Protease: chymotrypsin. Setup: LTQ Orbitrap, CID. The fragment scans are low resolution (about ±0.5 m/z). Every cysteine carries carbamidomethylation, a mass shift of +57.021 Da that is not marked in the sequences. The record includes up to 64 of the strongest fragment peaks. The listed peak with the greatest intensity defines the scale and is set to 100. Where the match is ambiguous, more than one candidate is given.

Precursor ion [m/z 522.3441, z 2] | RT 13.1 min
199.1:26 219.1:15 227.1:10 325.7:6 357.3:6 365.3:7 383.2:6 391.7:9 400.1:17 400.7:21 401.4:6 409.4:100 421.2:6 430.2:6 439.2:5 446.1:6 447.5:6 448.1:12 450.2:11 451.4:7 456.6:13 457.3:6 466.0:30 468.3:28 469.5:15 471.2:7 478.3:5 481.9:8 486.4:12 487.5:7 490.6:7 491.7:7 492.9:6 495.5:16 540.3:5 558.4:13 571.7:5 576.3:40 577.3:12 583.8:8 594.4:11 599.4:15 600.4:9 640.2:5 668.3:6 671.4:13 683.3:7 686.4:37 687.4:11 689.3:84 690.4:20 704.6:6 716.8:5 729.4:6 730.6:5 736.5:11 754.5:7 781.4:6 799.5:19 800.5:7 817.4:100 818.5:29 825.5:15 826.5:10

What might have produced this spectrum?
1. LIKLKSAASL - near certain

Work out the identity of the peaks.
y2 219.1 | y5 448.1 | y6 576.3 | y7 689.3 | y8 817.4 | y8(2+) 409.4 | y9(2+) 466.0 | b2 227.1 | b4 468.3 | b6 683.3 | b7 754.5 | b8 825.5 | y5-18 430.2 | y7-18 671.4 | y8-18 799.5 | b4-18 450.2 | b7-18 736.5 | a2 199.1 | y6 isotope 577.3 | y7 isotope 690.4 | y8 isotope 818.5 | b8 isotope 826.5

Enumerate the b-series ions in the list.
b2, b4, b6, b7 and b8.